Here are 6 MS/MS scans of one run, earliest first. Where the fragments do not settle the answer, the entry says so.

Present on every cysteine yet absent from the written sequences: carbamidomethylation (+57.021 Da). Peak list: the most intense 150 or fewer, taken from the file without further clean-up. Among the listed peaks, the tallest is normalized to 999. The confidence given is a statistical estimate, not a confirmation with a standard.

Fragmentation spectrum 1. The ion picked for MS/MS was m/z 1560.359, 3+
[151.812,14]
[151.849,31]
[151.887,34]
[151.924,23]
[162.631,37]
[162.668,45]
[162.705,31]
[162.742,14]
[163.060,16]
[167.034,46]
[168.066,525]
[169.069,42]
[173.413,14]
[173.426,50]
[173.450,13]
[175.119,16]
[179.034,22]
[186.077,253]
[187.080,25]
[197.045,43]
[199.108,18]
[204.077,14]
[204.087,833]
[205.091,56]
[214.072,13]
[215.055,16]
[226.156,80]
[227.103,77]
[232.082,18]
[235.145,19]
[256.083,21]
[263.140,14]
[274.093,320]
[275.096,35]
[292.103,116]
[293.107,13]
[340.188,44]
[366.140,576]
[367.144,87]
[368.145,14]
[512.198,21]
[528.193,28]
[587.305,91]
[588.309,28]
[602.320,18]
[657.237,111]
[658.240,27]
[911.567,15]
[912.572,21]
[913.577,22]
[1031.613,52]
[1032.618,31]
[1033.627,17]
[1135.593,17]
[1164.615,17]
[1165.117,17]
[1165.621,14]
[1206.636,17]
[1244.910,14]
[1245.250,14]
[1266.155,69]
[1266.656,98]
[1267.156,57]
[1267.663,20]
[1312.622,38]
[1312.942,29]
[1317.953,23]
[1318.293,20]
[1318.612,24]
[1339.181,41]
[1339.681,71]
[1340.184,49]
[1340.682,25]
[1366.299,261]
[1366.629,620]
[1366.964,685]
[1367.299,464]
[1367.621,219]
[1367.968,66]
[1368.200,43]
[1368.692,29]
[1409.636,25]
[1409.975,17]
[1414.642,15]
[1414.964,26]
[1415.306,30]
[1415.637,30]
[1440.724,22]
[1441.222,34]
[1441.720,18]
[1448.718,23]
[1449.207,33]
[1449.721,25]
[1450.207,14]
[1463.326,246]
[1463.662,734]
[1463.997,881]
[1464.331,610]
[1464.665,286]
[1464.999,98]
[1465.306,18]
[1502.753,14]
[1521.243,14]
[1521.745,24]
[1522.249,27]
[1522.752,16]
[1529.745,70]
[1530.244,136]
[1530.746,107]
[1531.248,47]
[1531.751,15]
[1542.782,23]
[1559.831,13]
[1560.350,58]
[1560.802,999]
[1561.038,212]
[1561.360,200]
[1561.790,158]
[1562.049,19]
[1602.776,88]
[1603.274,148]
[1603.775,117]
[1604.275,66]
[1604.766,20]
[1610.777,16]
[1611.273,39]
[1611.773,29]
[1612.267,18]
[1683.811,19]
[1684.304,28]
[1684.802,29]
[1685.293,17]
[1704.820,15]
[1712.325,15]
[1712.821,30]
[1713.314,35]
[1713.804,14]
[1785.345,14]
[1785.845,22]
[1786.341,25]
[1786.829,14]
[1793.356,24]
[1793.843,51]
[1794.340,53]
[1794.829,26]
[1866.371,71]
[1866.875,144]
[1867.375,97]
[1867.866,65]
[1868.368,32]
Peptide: VYPELPKPSISSN[+2350.8304]NSKPVEDK
Estimated confidence: 90%
Modified residues: an N-glycan of composition HexNAc4Hex5Fuc1NeuAc2 on N13
Explained intensity: 33%
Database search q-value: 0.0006
Peak assignments: 204.087 = ox HexNAc | 366.140 = ox HexHexNAc | 168.066 = ox HexNAc-2H2O | 274.093 = ox NeuAc-H2O | 186.077 = ox HexNAc-H2O | 1530.244 = Y4++ 13C | 292.103 = ox NeuAc | 657.237 = ox HexHexNAcNeuAc | 1530.746 = Y4++ 13C2 | 1266.656 = Y1++ 13C | 587.305 = y5 | 367.144 = ox HexHexNAc 13C | 226.156 = int(PK) | 227.103 = int(PE) | 1339.681 = Y1+Fuc++ 13C | 1529.745 = Y4++ | 1266.155 = Y1++ | 1560.350 = precursor+++ | 1267.156 = Y1++ 13C2 | 205.091 = ox HexNAc 13C | 1340.184 = Y1+Fuc++ 13C2 | 1531.248 = Y4++ 13C3 | 340.188 = int(PEL) | 169.069 = ox HexNAc-2H2O 13C | 1339.181 = Y1+Fuc++ | 1611.273 = Y5++ 13C | 275.096 = ox NeuAc-H2O 13C | 1441.222 = Y2+Fuc++ 13C | 1611.773 = Y5++ 13C2 | 528.193 = ox Hex2HexNAc | 588.309 = y5 13C | 658.240 = ox HexHexNAcNeuAc 13C | 1340.682 = Y1+Fuc++ 13C3 | 187.080 = ox HexNAc-H2O 13C | 1448.718 = Y3++ | 1440.724 = Y2+Fuc++ | 512.198 = ox HexHexNAcFuc | 1267.663 = Y1++ 13C3 | 235.145 = a2 | 1612.267 = Y5++ 13C3 | 1441.720 = Y2+Fuc++ 13C2 | 199.108 = int(PE-CO) | 602.320 = b5 | 1165.117 = Y0++ 13C | 1164.615 = Y0++ | 1610.777 = Y5++ | 1165.621 = Y0++ 13C2 | 263.140 = b2 | 368.145 = ox HexHexNAc 13C2 | 293.107 = ox NeuAc 13C

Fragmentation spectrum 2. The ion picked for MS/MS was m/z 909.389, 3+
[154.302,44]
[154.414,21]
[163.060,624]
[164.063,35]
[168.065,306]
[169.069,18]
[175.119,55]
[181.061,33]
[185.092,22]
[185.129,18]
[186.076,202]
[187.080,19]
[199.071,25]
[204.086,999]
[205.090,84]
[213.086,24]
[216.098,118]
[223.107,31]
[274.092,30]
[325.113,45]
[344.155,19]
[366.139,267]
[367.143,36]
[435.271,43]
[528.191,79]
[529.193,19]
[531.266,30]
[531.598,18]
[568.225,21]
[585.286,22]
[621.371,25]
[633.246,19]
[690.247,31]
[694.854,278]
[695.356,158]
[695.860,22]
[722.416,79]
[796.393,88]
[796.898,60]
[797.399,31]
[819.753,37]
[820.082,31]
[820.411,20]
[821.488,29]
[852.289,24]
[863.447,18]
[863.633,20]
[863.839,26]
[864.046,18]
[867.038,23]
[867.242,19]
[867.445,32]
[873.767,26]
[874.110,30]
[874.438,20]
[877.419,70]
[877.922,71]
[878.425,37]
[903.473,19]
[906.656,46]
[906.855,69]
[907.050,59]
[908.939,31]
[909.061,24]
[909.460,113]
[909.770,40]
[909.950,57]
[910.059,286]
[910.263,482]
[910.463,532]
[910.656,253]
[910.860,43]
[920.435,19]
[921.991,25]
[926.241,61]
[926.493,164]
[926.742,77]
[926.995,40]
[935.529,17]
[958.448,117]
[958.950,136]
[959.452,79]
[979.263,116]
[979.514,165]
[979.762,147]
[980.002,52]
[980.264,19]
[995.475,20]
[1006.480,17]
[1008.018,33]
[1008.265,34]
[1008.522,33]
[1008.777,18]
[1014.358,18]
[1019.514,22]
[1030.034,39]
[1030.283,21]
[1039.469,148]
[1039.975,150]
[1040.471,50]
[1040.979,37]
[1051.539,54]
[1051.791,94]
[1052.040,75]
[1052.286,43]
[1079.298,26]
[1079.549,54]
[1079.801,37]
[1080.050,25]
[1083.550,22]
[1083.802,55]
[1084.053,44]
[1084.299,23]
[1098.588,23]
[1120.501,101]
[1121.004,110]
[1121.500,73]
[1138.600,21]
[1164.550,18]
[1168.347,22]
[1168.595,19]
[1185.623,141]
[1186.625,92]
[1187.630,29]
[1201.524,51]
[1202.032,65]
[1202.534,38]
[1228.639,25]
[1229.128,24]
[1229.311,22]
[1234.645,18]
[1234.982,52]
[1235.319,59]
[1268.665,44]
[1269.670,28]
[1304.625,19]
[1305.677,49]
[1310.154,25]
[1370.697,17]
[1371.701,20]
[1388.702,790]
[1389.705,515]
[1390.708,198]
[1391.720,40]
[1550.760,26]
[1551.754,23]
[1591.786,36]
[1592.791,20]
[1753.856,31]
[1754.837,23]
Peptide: SYN[+1540.5285]VTSVLFR
Estimated confidence: 90%
Modified residues: an N-glycan of composition HexNAc2Hex7 on N3
Explained intensity: 48%
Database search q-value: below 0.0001
Peak assignments: 204.086 = ox HexNAc | 1388.702 = Y1 | 1389.705 = Y1 13C | 168.065 = ox HexNAc-2H2O | 694.854 = Y1++ | 366.139 = ox HexHexNAc | 186.076 = ox HexNAc-H2O | 1390.708 = Y1 13C2 | 695.356 = Y1++ 13C | 1039.975 = Y5++ 13C | 1039.469 = Y5++ | 1185.623 = Y0 | 958.950 = Y4++ 13C | 958.448 = Y4++ | 1186.625 = Y0 13C | 796.393 = Y2++ | 205.090 = ox HexNAc 13C | 959.452 = Y4++ 13C2 | 528.191 = ox Hex2HexNAc | 722.416 = y6 | 877.922 = Y3++ 13C | 877.419 = Y3++ | 796.898 = Y2++ 13C | 175.119 = y1 | 1040.471 = Y5++ 13C2 | 435.271 = y3 | 1391.720 = Y1 13C3 | 878.425 = Y3++ 13C2 | 1040.979 = Y5++ 13C3 | 1591.786 = Y2 | 367.143 = ox HexHexNAc 13C | 797.399 = Y2++ 13C2 | 223.107 = a2 | 531.266 = Y2+++ | 821.488 = y7 | 1187.630 = Y0 13C2 | 621.371 = y5 | 1098.588 = y9 | 695.860 = Y1++ 13C2 | 585.286 = Y3+++ | 1592.791 = Y2 13C | 187.080 = ox HexNAc-H2O 13C | 529.193 = ox Hex2HexNAc 13C | 169.069 = ox HexNAc-2H2O 13C | 531.598 = Y2+++ 13C | 935.529 = y8

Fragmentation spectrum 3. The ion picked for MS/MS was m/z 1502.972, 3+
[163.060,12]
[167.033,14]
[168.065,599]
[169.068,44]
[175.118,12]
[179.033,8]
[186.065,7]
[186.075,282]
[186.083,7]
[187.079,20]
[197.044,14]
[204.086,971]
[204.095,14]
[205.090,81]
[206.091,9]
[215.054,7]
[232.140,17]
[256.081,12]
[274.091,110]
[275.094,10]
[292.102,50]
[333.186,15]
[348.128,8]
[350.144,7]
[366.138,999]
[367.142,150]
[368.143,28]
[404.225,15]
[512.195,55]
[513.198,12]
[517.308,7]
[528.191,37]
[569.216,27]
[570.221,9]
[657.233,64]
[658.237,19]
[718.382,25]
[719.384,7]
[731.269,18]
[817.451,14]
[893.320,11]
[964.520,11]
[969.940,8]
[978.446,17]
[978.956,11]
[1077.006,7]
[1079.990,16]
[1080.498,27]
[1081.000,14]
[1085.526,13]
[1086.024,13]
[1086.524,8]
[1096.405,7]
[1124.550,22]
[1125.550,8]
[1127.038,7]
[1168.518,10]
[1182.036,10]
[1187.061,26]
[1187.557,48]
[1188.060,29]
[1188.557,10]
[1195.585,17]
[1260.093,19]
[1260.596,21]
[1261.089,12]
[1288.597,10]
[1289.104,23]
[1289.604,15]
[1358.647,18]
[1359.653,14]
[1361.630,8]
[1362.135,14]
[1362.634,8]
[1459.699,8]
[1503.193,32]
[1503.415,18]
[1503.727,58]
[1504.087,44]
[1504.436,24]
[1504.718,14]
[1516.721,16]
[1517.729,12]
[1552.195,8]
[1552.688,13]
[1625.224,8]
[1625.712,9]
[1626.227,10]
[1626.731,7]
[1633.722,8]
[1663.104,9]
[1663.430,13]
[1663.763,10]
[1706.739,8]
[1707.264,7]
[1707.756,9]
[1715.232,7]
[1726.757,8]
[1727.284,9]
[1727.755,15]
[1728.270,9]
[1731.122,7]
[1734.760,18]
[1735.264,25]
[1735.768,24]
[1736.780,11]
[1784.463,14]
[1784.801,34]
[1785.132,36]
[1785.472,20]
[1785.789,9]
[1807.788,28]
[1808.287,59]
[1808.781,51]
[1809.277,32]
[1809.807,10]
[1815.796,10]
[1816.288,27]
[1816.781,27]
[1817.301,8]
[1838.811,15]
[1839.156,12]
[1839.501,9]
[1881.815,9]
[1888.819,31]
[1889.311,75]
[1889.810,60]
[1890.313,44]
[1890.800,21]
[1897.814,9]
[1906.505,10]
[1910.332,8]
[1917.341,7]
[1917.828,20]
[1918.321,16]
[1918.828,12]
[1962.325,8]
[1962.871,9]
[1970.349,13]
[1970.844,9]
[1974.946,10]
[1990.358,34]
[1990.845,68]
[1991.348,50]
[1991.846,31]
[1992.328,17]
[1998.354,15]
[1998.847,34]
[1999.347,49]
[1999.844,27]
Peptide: ITPNNNGTYACFVSNLATGR, glycosylated (about 2337 Da of glycan, composition uncertain)
Estimated confidence: 90%
Peak assignments: 366.138 = ox HexHexNAc | 204.086 = ox HexNAc | 168.065 = ox HexNAc-2H2O | 186.075 = ox HexNAc-H2O | 367.142 = ox HexHexNAc 13C | 205.090 = ox HexNAc 13C | 512.195 = ox HexHexNAcFuc | 1187.557 = Y1++ 13C | 169.068 = ox HexNAc-2H2O 13C | 528.191 = ox Hex2HexNAc | 1188.060 = Y1++ 13C2 | 368.143 = ox HexHexNAc 13C2 | 1187.061 = Y1++ | 718.382 = y7 | 1289.104 = Y2++ 13C | 1124.550 = y10 | 1260.596 = Y1+Fuc++ 13C | 187.079 = ox HexNAc-H2O 13C | 1260.093 = Y1+Fuc++ | 1358.647 = y12 | 978.446 = y18++ | 1195.585 = y11 | 232.140 = y2 | 1516.721 = y14 | 404.225 = y4 | 1289.604 = Y2++ 13C2 | 333.186 = y3 | 1359.653 = y12 13C | 817.451 = y8 | 1086.024 = Y0++ 13C | 1085.526 = Y0++ | 175.118 = y1 | 1261.089 = Y1+Fuc++ 13C2 | 513.198 = ox HexHexNAcFuc 13C | 1517.729 = y14 13C | 964.520 = y9 | 978.956 = y18++ 13C | 1288.597 = Y2++ | 1188.557 = Y1++ 13C3 | 206.091 = ox HexNAc 13C2 | 1125.550 = y10 13C | 1086.524 = Y0++ 13C2 | 719.384 = y7 13C

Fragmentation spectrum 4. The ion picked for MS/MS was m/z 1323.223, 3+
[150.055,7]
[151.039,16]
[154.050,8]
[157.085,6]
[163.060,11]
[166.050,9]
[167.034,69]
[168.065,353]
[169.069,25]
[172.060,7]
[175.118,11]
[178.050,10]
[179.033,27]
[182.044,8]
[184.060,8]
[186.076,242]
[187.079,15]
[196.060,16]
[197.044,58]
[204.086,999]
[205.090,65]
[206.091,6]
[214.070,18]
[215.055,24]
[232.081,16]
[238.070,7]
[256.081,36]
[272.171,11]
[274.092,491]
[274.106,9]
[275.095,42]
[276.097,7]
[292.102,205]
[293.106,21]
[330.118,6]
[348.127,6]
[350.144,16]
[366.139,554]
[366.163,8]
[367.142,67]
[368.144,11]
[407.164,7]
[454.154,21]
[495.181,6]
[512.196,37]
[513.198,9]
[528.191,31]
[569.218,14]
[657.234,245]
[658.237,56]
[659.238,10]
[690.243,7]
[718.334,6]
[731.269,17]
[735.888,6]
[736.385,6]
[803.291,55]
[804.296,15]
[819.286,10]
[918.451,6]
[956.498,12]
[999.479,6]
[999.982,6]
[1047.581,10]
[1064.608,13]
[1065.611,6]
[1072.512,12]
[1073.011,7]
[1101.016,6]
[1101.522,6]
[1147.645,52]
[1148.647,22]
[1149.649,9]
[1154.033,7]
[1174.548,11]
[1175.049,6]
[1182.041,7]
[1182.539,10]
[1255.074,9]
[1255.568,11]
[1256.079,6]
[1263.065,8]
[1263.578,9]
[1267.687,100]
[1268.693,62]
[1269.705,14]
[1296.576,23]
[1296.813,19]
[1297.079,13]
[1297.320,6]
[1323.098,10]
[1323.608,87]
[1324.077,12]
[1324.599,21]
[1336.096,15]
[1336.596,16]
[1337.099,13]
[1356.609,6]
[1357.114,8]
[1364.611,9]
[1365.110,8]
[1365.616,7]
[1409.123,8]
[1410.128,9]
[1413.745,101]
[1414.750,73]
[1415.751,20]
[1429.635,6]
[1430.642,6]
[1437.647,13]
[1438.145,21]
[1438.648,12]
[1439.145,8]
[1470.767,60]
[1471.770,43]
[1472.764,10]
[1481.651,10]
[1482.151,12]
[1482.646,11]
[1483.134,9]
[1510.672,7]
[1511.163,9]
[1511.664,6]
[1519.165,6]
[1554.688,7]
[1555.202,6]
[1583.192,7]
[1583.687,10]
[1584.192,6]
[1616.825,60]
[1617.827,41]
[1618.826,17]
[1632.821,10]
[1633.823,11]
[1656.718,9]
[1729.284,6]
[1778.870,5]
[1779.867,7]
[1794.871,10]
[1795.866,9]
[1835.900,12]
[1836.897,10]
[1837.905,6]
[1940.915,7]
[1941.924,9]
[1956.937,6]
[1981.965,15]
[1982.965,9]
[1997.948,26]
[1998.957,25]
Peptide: no reliable match

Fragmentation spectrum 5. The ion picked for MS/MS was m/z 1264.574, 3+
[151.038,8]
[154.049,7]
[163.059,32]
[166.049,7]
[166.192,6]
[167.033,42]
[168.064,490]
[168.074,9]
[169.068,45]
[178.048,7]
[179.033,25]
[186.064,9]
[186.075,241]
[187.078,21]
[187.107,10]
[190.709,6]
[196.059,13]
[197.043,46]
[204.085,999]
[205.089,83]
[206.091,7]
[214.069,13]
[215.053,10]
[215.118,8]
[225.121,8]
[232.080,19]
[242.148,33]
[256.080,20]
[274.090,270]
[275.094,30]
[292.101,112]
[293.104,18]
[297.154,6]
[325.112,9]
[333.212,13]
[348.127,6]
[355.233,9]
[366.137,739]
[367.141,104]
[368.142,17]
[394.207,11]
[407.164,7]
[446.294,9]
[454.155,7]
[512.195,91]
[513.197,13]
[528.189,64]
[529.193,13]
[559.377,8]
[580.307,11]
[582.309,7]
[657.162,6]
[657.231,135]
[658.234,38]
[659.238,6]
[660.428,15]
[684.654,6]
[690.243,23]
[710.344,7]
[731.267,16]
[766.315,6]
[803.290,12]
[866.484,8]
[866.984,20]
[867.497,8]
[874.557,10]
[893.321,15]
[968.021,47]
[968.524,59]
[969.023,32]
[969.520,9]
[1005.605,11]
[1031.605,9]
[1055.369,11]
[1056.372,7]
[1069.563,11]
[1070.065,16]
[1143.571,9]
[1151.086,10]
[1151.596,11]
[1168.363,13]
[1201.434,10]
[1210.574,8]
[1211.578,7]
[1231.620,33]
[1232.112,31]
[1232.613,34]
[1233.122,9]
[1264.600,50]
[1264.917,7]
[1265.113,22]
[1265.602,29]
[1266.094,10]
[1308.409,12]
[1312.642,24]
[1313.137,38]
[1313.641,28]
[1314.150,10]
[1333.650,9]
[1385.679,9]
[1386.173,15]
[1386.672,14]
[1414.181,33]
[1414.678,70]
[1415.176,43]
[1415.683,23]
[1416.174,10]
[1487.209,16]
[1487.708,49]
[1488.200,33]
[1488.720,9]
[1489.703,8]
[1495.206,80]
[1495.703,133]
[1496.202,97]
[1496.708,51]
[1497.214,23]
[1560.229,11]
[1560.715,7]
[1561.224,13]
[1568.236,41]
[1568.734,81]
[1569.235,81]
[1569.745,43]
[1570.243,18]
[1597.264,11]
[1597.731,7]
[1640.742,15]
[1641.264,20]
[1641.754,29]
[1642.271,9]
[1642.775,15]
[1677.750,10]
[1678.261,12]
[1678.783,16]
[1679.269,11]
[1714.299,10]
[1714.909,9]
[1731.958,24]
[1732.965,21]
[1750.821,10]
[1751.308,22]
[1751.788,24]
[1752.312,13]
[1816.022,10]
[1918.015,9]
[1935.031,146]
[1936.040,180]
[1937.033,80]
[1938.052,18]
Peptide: LQLSNGN[+2059.7349]MTLTLLSVK
Estimated confidence: 90%
Modified residues: an N-glycan of composition HexNAc4Hex5Fuc1NeuAc1 on N7
Explained intensity: 69%
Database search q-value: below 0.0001
Peak assignments: 204.085 = ox HexNAc | 366.137 = ox HexHexNAc | 168.064 = ox HexNAc-2H2O | 274.090 = ox NeuAc-H2O | 186.075 = ox HexNAc-H2O | 1936.040 = Y1 13C | 1935.031 = Y1 | 657.231 = ox HexHexNAcNeuAc | 292.101 = ox NeuAc | 367.141 = ox HexHexNAc 13C | 512.195 = ox HexHexNAcFuc | 205.089 = ox HexNAc 13C | 1937.033 = Y1 13C2 | 528.189 = ox Hex2HexNAc | 968.524 = Y1++ 13C | 968.021 = Y1++ | 169.068 = ox HexNAc-2H2O 13C | 658.234 = ox HexHexNAcNeuAc 13C | 1313.137 = Y5++ 13C | 1232.613 = Y4++ 13C2 | 242.148 = b2 | 1231.620 = Y4++ | 969.023 = Y1++ 13C2 | 1232.112 = Y4++ 13C | 275.094 = ox NeuAc-H2O 13C | 1313.641 = Y5++ 13C2 | 1731.958 = Y0 | 1312.642 = Y5++ | 187.078 = ox HexNAc-H2O 13C | 1732.965 = Y0 13C | 293.104 = ox NeuAc 13C | 1938.052 = Y1 13C3 | 368.142 = ox HexHexNAc 13C2 | 1070.065 = Y2++ 13C | 660.428 = y6 | 529.193 = ox Hex2HexNAc 13C | 513.197 = ox HexHexNAcFuc 13C | 333.212 = y3 | 1069.563 = Y2++ | 1005.605 = y9 | 187.107 = int(SV) | 1314.150 = Y5++ 13C3 | 969.520 = Y1++ 13C3 | 1233.122 = Y4++ 13C3 | 206.091 = ox HexNAc 13C2 | 659.238 = ox HexHexNAcNeuAc 13C2

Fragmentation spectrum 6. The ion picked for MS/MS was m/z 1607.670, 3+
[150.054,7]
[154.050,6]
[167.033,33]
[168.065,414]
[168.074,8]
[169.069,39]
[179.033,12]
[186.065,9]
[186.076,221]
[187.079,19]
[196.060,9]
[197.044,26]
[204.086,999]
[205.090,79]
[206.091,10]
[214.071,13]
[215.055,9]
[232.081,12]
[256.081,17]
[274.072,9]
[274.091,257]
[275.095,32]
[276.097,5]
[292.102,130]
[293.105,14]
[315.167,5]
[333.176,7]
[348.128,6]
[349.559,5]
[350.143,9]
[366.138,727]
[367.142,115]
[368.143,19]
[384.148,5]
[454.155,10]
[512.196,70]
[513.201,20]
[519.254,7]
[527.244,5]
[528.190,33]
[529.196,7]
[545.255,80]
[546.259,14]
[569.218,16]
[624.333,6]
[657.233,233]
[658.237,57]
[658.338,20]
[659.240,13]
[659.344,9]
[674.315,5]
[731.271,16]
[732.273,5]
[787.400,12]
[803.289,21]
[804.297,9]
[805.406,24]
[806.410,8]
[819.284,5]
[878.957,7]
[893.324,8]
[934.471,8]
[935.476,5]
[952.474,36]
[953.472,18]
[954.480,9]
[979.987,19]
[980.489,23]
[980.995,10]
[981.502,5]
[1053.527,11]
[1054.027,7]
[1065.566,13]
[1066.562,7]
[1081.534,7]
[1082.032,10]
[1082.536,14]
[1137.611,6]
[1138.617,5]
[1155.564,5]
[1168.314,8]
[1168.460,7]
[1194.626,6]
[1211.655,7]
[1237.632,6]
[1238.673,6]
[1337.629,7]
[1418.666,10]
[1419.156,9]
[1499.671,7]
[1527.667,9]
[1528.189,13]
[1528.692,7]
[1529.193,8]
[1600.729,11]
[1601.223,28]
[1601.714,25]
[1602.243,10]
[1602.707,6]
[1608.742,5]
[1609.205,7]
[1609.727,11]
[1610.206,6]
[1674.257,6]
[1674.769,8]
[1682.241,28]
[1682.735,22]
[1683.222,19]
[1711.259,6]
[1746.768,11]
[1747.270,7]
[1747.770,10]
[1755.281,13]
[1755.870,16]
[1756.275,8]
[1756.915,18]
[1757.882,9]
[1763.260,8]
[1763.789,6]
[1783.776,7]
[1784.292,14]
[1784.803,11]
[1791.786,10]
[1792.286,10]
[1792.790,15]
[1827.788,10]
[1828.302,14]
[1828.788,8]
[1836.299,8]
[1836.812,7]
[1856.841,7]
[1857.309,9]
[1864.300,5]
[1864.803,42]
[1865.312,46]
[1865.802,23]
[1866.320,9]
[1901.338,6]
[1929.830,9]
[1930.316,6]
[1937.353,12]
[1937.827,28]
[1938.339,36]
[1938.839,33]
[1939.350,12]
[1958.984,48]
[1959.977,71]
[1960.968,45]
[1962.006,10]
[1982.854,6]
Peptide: none found

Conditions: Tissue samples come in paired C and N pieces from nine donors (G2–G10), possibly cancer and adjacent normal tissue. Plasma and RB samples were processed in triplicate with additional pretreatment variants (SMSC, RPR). Peptides were produced with trypsin as the protease. MS2 fragmentation method: HCD.